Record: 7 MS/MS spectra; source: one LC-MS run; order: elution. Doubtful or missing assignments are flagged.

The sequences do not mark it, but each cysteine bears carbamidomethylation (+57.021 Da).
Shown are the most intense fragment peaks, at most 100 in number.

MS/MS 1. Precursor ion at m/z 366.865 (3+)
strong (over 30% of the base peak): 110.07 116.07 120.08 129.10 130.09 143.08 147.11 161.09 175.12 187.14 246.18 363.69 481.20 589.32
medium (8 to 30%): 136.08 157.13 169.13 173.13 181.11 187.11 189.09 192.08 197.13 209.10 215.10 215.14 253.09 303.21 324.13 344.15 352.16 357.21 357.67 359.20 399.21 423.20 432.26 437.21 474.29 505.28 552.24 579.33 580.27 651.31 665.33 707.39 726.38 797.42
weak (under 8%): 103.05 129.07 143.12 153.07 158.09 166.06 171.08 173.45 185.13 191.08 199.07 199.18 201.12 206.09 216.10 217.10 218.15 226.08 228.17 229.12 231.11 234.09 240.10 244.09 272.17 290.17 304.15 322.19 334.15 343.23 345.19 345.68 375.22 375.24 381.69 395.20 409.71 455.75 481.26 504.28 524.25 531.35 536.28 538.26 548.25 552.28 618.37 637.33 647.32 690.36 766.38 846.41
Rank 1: STIAHDVEVK (prob. 0.99)
Chemical formula: C47H79N13O17
Matched intensity: 44%
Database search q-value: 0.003
Peptide ends: one end was not made by the enzyme
Annotated peaks:
- y1-H2O, 129.10
- y1, 147.11
- y2, 246.18
- y1-NH3, 130.09
- y6^2+, 363.69
- Imm-H, 110.07
- a2, 161.09
- internal-HDVE, 481.20
- y5, 589.32
- internal-AHD, 324.13
- y7^2+, 399.21
- y7, 797.42
- internal-DVE, 344.15
- y6, 726.38
- b2, 189.09
- y4, 474.29
- internal-AHDV, 423.20
- internal-HDV, 352.16
- y3-H2O, 357.21
- internal-IAHD, 437.21
- b2-H2O, 171.08
- internal-IAH, 322.19
- y3, 375.22
- y2-H2O, 228.17
- b6-H2O^2+, 304.15
- y8^2+, 455.75

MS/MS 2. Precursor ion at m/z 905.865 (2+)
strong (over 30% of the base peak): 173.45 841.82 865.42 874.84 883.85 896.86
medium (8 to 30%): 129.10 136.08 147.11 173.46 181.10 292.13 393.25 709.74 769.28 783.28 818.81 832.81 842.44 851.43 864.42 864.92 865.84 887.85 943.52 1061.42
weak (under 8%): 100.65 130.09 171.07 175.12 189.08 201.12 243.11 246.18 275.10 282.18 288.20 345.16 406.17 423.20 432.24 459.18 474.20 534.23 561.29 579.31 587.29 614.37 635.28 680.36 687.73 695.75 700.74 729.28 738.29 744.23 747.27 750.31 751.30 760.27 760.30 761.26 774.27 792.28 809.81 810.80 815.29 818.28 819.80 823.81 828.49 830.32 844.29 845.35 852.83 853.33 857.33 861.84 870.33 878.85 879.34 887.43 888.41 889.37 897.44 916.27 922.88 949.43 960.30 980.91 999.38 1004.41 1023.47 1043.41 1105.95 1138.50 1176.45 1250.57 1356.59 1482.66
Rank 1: YQNQTDGDGNTGEFVK and a calcium ion in place of two protons (+37.947 Da), position not fixed by the fragments (prob. 0.90)
Protein: Porin (SMUL_3013, A0AA86DZD5)
Taxon: Sulfurospirillum multivorans
Annotated peaks:
- precursor-H2O^2+, 896.86
- Imm-Y, 136.08
- b2, 292.13
- y8, 851.43
- y1-H2O, 129.10
- y1, 147.11
- y3, 393.25
- y10, 1061.42
- y10-H2O, 1043.41
- b6, 750.31
- b8, 960.30
- y2, 246.18
- y5, 579.31
- y14-H2O^2+, 751.30
- b3, 406.17
- b4, 534.23
- y6, 680.36
- y14^2+, 760.30
- y1-NH3, 130.09
- b2-NH3, 275.10
- internal-NQTD, 459.18
- b5, 635.28
- y11, 1176.45

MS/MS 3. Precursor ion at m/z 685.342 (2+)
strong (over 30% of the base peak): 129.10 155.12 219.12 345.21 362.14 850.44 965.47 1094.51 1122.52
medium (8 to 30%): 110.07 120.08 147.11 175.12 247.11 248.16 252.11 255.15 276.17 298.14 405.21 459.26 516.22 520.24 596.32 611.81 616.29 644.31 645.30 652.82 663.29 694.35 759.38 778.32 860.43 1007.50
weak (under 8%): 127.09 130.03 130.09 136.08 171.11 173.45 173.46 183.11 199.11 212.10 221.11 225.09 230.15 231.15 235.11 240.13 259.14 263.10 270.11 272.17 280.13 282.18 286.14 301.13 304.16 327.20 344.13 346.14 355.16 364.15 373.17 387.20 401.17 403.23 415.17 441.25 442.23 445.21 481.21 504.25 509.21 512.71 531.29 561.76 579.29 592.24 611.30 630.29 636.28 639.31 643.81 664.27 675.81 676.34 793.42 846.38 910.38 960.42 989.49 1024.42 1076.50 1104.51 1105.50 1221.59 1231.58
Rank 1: FKEN[+0.9840]GVYQVER (prob. 0.99)
Chemical formula: C61H92N16O20
Matched intensity: 25%
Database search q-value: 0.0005
Protein: Molybdopterin oxidoreductase, chain A (SMUL_0274, A0AA86AIZ4)
Taxon: Sulfurospirillum multivorans
Annotated peaks:
- y9, 1094.51
- y8, 965.47
- y7, 850.44
- b2, 276.17
- y10^2+, 611.81
- b3, 405.21
- Imm-F, 120.08
- y5, 694.35
- y1, 175.12
- b4, 520.24
- y9-H2O, 1076.50
- Imm-Y, 136.08
- y6, 793.42
- internal-KEN[+0.9840], 373.17
- y4, 531.29
- internal-EN[+0.9840]GV, 401.17
- b3-H2O, 387.20
- y2, 304.16
- b5-H2O^2+, 280.13
- y3, 403.23
- internal-KEN[+0.9840]-H2O, 355.16
- b2-NH3, 259.14

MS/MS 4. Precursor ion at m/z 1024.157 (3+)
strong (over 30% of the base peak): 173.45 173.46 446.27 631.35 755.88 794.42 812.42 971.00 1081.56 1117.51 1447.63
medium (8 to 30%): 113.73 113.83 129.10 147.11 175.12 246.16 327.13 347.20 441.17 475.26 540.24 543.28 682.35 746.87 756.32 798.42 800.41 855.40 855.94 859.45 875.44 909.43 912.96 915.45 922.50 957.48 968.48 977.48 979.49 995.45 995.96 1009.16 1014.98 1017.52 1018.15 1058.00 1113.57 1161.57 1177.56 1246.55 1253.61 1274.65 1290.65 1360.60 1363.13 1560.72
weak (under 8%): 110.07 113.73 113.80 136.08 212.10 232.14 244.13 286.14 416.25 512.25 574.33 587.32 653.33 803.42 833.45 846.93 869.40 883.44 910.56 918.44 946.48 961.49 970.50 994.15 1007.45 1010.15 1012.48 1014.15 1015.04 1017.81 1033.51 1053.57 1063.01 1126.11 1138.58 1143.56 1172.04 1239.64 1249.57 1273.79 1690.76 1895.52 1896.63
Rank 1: STRIEH[+15.9949]DLIGDKEISNECYYGVQTAR (prob. 0.70)
Annotated peaks:
- b9, 1081.56
- y12, 1447.63
- b13^2+, 755.88
- y6, 631.35
- b14^2+, 812.42
- y9, 1117.51
- y7, 794.42
- b8, 968.48
- precursor-H2O^3+, 1018.15
- y8, 957.48
- b7, 855.40
- y1, 175.12
- b11, 1253.61
- b13-H2O^2+, 746.87
- y11, 1360.60
- y10, 1246.55
- y15^2+, 909.43
- y13, 1560.72
- y4, 475.26
- y17^2+ iso1, 995.96
- b16^2+, 912.96
- b15^2+, 855.94
- y2, 246.16
- y17^2+, 995.45
- y3, 347.20
- b12-H2O^2+, 682.35
- b17^2+, 977.48
- internal-DK, 244.13
- b15-H2O^2+, 846.93
- b14-H2O^2+, 803.42
- a9, 1053.57
- Imm-Y, 136.08
- internal-IGD, 286.14
- Imm-H, 110.07
- y5, 574.33
- b10, 1138.58
- b5, 587.32

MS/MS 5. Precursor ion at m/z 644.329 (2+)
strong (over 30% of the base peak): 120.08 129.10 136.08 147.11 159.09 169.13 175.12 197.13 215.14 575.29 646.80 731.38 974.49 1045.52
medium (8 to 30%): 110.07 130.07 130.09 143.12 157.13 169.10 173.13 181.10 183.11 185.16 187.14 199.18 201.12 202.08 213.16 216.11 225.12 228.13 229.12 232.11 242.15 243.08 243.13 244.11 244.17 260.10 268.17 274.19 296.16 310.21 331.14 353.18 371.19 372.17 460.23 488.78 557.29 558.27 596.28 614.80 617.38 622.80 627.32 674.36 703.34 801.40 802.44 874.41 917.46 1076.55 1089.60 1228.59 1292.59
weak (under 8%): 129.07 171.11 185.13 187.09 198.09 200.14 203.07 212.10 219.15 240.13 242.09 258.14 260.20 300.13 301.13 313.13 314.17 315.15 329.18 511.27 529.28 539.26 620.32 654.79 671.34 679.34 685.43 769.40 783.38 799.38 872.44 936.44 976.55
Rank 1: ELAGWGVPW[+15.9949]TR (prob. 0.70)
Annotated peaks:
- y4, 575.29
- y6, 731.38
- a2, 215.14
- y8, 974.49
- y9, 1045.52
- y1, 175.12
- Imm-W, 159.09
- b2, 243.13
- y3-H2O, 460.23
- y7, 917.46
- b3-H2O, 296.16
- b6-H2O, 596.28
- y4-NH3, 558.27
- y5, 674.36
- y4-H2O, 557.29
- b4, 371.19
- b4-H2O, 353.18
- b2-H2O, 225.12
- internal-AGWG, 372.17
- internal-LAG, 242.15
- b5-H2O, 539.26
- internal-GWG, 301.13
- internal-AGW, 315.15
- b3, 314.17

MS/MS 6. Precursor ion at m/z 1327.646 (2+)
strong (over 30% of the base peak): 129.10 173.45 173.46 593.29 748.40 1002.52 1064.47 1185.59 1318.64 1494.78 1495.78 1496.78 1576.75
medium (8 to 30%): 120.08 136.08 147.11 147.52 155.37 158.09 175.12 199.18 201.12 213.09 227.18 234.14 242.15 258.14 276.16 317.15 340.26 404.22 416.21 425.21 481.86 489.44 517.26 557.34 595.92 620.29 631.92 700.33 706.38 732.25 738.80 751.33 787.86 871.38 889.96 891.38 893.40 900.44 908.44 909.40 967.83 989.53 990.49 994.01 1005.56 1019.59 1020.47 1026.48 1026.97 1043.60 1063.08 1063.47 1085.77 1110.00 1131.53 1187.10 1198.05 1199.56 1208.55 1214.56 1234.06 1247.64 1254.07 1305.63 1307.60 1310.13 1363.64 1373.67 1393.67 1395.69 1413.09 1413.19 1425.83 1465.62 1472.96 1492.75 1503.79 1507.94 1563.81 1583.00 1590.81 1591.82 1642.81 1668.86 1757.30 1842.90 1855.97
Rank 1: IIIFDTTLRDGEQ[+0.9840]SPGASMNTEEK picked at isotope +1 (prob. 0.75)
Annotated peaks:
- precursor-NH3^2+, 1318.64
- y10 iso1, 1064.47
- y1-H2O, 129.10
- y8, 909.40
- y19^2+ iso1, 1026.97
- b14 iso1, 1591.82
- y8-H2O, 891.38
- a2, 199.18
- y10, 1063.47
- y1, 147.11
- y2, 276.16
- b2, 227.18
- Imm-F, 120.08
- b23^2+, 1254.07
- b13, 1503.79
- y19^2+, 1026.48
- y14, 1465.62
- y6, 751.33
- y2-H2O, 258.14
- b3, 340.26
- b14, 1590.81
- y5, 620.29

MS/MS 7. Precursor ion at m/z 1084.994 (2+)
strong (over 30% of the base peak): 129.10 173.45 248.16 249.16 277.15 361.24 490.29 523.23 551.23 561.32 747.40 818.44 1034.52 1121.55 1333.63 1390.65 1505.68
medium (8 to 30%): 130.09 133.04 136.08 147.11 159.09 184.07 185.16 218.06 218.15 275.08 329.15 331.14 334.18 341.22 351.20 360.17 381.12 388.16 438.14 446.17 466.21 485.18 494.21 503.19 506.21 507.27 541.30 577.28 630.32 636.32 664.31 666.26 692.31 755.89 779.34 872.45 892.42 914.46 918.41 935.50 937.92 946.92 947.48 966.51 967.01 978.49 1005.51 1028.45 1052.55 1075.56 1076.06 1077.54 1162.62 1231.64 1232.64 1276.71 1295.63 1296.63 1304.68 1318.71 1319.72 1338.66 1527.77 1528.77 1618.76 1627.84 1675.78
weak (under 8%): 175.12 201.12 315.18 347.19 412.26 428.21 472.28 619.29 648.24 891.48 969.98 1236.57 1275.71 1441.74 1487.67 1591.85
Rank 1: IYGCGLDGPDSSEAWAELTK (prob. 0.99)
Chemical formula: C94H141N23O34S
Matched intensity: 65%
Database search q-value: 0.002
Protein: Aldehyde oxidoreductase (SMUL_2101, A0AA86AMD8)
Taxon: Sulfurospirillum multivorans
Peptide ends: one end was not made by the enzyme
Annotated peaks:
- y13, 1390.65
- y14, 1505.68
- y12, 1333.63
- y5, 561.32
- y6, 747.40
- y4, 490.29
- a2, 249.16
- y2, 248.16
- y10, 1121.55
- y3, 361.24
- b2, 277.15
- b5, 551.23
- y9, 1034.52
- y7, 818.44
- a5, 523.23
- y1-H2O, 129.10
- Imm-Y, 136.08
- a6, 636.32
- internal-GCG, 275.08
- b7, 779.34
- y16, 1675.78
- y1, 147.11
- internal-GC, 218.06
- Imm-W, 159.09
- b3, 334.18
- internal-GCGL, 388.16
- b6, 664.31
- y18^2+, 946.92
- y8, 947.48
- internal-CGL, 331.14
- internal-CGLD, 446.17
- b4, 494.21
- y19^2+, 1028.45
- Imm-C(cam), 133.04
- internal-YGCG, 438.14
- internal-YGC, 381.12
- a4, 466.21
- y17^2+, 918.41
- y1-NH3, 130.09
- y15, 1618.76
- y18-H2O^2+, 937.92
- y11, 1236.57
- y4-H2O, 472.28
- y14-H2O, 1487.67

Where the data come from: Organisms in this study: Sulfurospirillum multivorans and Sulfurospirillum cavolei NBRC 109482. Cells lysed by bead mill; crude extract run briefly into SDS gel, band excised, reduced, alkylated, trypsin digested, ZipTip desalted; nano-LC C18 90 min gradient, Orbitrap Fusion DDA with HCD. Sample details: material: cells; extract: crude extract, short SDS gel cleanup. Digestion: trypsin. The mass spectrometer used was Orbitrap Fusion, with HCD as the fragmentation method.